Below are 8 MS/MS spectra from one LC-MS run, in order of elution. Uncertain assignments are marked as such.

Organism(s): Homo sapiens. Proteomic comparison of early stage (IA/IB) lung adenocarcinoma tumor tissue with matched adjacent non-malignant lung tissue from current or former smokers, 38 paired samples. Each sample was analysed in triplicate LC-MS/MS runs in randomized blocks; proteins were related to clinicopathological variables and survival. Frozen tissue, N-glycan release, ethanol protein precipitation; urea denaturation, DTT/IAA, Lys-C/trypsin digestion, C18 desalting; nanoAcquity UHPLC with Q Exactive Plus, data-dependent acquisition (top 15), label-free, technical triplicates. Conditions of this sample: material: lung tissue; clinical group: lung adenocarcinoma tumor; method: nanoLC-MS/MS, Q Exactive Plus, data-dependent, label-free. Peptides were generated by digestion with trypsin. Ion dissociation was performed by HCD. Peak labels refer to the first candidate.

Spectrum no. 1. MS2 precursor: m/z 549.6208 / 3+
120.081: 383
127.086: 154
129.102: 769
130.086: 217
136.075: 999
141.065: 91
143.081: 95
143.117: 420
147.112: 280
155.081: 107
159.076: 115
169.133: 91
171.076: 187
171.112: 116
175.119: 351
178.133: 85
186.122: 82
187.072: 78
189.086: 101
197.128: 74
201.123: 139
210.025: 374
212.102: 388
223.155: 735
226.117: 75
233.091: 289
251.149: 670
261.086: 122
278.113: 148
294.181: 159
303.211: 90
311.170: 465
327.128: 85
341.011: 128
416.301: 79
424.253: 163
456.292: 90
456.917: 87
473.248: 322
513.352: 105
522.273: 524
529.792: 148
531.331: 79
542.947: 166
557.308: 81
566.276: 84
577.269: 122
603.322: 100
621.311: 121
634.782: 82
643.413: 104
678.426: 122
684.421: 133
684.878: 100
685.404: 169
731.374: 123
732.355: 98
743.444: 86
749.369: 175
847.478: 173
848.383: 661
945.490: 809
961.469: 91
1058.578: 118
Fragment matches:
- y1, 175.119
- y2, 303.211
- y5, 621.311
- y6, 749.369
- y8, 945.490
- y8 2+, 473.248
- y9, 1058.578
- y9 2+, 529.792
- y12 2+, 684.878
- y12 3+, 456.917
- b2, 278.113
- b2-NH3, 261.086
- int. PNV, 311.170
- int. PNVL, 424.253
- Imm-Y, 136.075
Possible peptides:
1. YNPNVLPVQC[+57.0215]TGKR with an M+1 precursor: 90%

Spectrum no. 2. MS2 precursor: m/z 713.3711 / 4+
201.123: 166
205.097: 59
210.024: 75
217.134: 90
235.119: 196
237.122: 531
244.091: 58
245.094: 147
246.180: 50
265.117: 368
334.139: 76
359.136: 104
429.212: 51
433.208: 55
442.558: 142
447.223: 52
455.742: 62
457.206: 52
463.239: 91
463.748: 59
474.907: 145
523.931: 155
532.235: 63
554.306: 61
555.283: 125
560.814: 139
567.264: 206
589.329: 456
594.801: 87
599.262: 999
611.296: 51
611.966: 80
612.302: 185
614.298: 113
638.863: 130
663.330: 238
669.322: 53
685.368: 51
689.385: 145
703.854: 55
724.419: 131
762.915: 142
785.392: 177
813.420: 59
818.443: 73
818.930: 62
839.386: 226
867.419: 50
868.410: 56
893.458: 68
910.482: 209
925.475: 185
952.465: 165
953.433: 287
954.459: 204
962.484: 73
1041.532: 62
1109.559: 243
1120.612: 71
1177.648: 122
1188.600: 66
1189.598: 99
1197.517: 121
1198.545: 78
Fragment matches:
- y7, 724.419
- y9, 910.482
- y9 2+, 455.742
- y11, 1120.612
- y11 2+, 560.814
- y12, 1177.648
- y12 2+, 589.329
- y13 2+, 638.863
- y14 2+, 689.385
- y15 2+, 762.915
- b5, 614.298
- y9-NH3, 893.458
- y16-NH3 2+, 818.443
- b18-NH3 2+, 962.484
- int. GEG, 244.091
Possible peptides:
1. YKGQHVPGSPFQFTVGPLGEGGAHKVR: 90%

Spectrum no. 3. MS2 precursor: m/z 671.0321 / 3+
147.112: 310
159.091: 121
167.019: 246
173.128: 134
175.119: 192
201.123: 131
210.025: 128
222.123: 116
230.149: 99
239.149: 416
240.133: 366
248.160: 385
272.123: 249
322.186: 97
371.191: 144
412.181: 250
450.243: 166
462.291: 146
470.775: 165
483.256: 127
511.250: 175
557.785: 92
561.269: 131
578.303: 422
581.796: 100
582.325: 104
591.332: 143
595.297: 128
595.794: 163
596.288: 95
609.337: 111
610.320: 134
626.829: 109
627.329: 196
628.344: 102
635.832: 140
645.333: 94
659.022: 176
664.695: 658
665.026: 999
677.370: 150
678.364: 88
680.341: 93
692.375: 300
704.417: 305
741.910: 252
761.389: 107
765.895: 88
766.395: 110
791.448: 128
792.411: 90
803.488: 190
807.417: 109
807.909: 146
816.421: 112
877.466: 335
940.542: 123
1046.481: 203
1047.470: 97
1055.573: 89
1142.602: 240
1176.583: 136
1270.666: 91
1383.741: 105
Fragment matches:
- y1, 147.112
- y2, 248.160
- y4, 462.291
- y5, 591.332
- y6, 704.417
- y7, 803.488
- y8, 940.542
- y8 2+, 470.775
- y9, 1055.573
- y10, 1142.602
- y11, 1270.666
- y11 2+, 635.832
- y12, 1383.741
- y12 2+, 692.375
- y13 2+, 741.910
- y14 2+, 791.448
- y16 2+, 877.466
- y2-H2O, 230.149
- y11-H2O 2+, 626.829
- b2-H2O, 239.149
- b2-NH3, 240.133
- b4-NH3, 412.181
- b5-NH3, 511.250
- b6-H2O, 609.337
- b6-NH3, 610.320
- b11-H2O 2+, 595.297
- b11-NH3 2+, 595.794
- b14-H2O 2+, 765.895
- b14-NH3 2+, 766.395
- b15-H2O 2+, 816.421
- precursor-H2O 3+, 664.695
- precursor-NH3 3+, 665.026
- int. GDV, 272.123
- int. GDVV, 371.191
- y11-H2O 2+ isotope, 627.329
Possible peptides:
1. QKGDVVLQSDHVIETLTK with an M+1 precursor: 90%

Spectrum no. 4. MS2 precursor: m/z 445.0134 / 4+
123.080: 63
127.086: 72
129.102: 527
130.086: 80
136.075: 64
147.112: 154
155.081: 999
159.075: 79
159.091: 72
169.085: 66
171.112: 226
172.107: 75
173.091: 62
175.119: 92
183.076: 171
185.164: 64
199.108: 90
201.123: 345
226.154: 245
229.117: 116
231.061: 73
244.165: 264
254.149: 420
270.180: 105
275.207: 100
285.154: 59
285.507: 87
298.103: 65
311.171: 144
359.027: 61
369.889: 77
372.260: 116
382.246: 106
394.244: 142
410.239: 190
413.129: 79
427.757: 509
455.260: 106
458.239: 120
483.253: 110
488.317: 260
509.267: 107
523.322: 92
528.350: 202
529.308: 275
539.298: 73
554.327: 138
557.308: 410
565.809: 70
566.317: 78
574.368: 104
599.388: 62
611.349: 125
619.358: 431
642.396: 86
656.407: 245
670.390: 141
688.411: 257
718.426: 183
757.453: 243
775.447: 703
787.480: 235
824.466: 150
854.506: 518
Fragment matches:
- y1, 147.112
- y2, 244.165
- y3, 372.260
- y5, 528.350
- y6, 599.388
- y7, 656.407
- y8, 757.453
- y9, 854.506
- y9 2+, 427.757
- y9 3+, 285.507
- y12 2+, 554.327
- y12 3+, 369.889
- b5, 458.239
- b6, 557.308
- b7, 670.390
- b9, 824.466
- y1-H2O, 129.102
- y1-NH3, 130.086
- y2-H2O, 226.154
- b6-H2O, 539.298
- a6, 529.308
- a7, 642.396
- int. PGV, 254.149
- int. GVL, 270.180
- int. GAGV, 285.154
- int. PGVG, 311.171
- int. GVKP, 382.246
- int. PGVGV, 410.239
- int. PTGAGV, 483.253
- int. PGVPTG, 509.267
- int. PGVGVL, 523.322
Possible peptides:
1. FPGVGVLPGVPTGAGVKPK: 99%

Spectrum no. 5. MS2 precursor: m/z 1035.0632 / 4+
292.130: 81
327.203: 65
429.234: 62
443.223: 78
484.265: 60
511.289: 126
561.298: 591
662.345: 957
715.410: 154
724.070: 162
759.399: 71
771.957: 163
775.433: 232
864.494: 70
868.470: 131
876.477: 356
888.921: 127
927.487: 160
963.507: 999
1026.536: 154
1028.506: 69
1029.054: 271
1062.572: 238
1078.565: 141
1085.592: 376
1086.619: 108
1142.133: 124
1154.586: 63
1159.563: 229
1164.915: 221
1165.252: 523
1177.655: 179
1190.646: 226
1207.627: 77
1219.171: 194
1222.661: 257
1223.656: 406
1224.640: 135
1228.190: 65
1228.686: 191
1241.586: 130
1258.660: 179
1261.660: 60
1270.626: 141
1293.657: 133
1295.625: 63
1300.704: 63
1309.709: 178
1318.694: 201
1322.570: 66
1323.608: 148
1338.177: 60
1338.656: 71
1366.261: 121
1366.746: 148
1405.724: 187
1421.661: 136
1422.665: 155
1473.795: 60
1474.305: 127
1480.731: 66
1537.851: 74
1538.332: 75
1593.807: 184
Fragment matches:
- y5, 561.298
- y6, 662.345
- y7, 775.433
- y8, 876.477
- y9, 963.507
- y10, 1062.572
- y11, 1190.646
- y12, 1261.660
- y13, 1318.694
- y14, 1405.724
- y18 2+, 927.487
- b4, 443.223
- b13 2+, 715.410
- b14 2+, 771.957
- b16 2+, 864.494
- b19 2+, 1029.054
- b20 2+, 1085.592
- b20 3+, 724.070
- b21 2+, 1142.133
- b22 2+, 1177.655
- b23 2+, 1228.190
- b24 2+, 1309.709
- b25 2+, 1366.261
- b28 2+, 1473.795
- b29 2+, 1537.851
- y13-H2O, 1300.704
- b23-H2O 2+, 1219.171
- b23 2+ isotope, 1228.686
- b28 2+ isotope, 1474.305
Possible peptides:
1. AKNEPVDRPPVLLIANSQNILATYLSGAQVSTITPTSTR with an M+1 precursor: 90%

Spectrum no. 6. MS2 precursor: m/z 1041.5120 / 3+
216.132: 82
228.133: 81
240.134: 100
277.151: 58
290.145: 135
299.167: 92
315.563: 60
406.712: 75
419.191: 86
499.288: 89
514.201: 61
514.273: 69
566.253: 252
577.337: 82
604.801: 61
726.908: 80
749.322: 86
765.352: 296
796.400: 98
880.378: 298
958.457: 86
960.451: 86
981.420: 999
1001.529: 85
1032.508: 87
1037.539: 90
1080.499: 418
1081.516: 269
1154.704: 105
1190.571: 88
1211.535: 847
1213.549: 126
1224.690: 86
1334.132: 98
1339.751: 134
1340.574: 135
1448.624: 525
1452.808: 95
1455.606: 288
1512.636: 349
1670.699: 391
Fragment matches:
- y2, 290.145
- y3, 419.191
- y4, 566.253
- y6, 765.352
- y7, 880.378
- y8, 981.420
- y9, 1080.499
- y10, 1211.535
- y11, 1340.574
- y12, 1455.606
- y13, 1512.636
- y15, 1670.699
- b10 2+, 577.337
- b12, 1339.751
- b13, 1452.808
- b13 2+, 726.908
- int. KLQE, 499.288
Possible peptides:
1. VKLQELESLIAN[+0.9840]LGTGDEMVTDQAFEDR: 65%
2. VKLQ[+0.9840]ELESLIANLGTGDEMVTDQAFEDR: 30%
The fragments leave the site open.

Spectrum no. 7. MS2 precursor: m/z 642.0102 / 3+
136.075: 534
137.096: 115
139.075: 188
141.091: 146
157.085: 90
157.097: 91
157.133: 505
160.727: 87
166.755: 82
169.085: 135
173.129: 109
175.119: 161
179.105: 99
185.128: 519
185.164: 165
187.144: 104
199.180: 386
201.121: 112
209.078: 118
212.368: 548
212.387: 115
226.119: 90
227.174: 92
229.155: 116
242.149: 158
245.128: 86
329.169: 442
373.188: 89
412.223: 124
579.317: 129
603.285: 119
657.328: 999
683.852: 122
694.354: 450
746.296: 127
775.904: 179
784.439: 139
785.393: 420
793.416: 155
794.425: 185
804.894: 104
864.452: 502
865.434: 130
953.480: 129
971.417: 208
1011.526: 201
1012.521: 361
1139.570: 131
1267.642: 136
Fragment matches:
- y1, 175.119
- y4, 579.317
- y5, 694.354
- y6, 793.416
- y7, 864.452
- y8, 1011.526
- y9, 1139.570
- y10, 1267.642
- y11 2+, 683.852
- b2, 185.128
- b7, 784.439
- y13-NH3 2+, 804.894
- a2, 157.133
- int. LQM, 373.188
- y6 isotope, 794.425
- y8 isotope, 1012.521
Possible peptides:
1. ALLQMVQQFAVDFEKR with an M+1 precursor: 90%

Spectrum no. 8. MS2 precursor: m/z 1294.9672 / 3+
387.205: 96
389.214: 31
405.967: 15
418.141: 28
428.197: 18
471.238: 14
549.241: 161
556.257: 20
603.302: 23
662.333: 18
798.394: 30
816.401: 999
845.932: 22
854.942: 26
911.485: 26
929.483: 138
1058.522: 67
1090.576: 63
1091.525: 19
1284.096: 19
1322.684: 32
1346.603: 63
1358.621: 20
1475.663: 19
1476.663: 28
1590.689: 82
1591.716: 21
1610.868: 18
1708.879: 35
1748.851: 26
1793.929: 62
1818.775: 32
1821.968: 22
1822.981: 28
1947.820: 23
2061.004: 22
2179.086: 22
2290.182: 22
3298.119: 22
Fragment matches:
- y4, 389.214
- y5, 549.241
- y6, 662.333
- y8, 816.401
- y9, 929.483
- y10, 1058.522
- y12, 1346.603
- y13, 1475.663
- y14, 1590.689
- y16, 1818.775
- y17, 1947.820
- b3, 387.205
- b16, 1708.879
- b16 2+, 854.942
- b17, 1821.968
- b17 2+, 911.485
- b20, 2179.086
- b16-H2O 2+, 845.932
- int. EC[+57.0215]Q, 418.141
- int. LC[+57.0215]PG, 428.197
- y13 isotope, 1476.663
- b17 isotope, 1822.981
Possible peptides:
1. ILC[+57.0215]PGGEGFRPNPITVILEDIDEC[+57.0215]QELPGLC[+57.0215]QGGK with an M+1 precursor: 90%